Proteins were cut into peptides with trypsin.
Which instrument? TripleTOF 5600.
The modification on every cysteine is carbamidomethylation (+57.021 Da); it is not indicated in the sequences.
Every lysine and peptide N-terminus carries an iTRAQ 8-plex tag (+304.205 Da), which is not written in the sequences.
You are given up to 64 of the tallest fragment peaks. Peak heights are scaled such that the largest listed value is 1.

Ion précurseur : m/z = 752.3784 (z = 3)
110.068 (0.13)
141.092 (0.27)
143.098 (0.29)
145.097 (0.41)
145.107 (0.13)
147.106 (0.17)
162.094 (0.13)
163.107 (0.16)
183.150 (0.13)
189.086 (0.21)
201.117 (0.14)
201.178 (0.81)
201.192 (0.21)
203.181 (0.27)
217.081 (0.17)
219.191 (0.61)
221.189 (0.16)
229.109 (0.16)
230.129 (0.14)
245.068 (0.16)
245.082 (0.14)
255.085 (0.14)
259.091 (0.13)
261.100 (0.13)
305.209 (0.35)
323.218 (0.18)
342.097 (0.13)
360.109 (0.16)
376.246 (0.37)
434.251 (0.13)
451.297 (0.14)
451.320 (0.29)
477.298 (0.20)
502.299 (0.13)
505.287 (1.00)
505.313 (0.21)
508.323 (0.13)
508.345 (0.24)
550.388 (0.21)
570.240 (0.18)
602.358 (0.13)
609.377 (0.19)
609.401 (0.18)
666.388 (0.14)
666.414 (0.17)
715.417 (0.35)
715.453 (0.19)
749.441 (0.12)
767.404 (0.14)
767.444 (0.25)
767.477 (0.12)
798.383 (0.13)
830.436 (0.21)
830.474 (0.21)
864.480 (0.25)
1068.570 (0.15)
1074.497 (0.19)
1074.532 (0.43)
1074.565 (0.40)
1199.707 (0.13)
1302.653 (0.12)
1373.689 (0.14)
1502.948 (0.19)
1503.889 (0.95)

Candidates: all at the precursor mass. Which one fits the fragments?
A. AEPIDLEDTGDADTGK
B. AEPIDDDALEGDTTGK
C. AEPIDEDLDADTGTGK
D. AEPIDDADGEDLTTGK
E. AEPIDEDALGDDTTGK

Option C. Matched b and y ions per candidate: 6 for A, 7 for B, 11 for C, 6 for D and 7 for E.

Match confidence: high
What each peak is: 505.287 [b2]; 1074.532 [b7]; 376.246 [b1]; 715.417 [b4]; 451.320 [y1]; 864.480 [y6-H2O]; 767.444 [y5]; 508.345 [y2]; 477.298 [a2]; 609.377 [y3]; 570.240 [int. PIDED]; 666.414 [y4]; 1373.689 [b10]; 749.441 [y5-H2O]; 1302.653 [b9]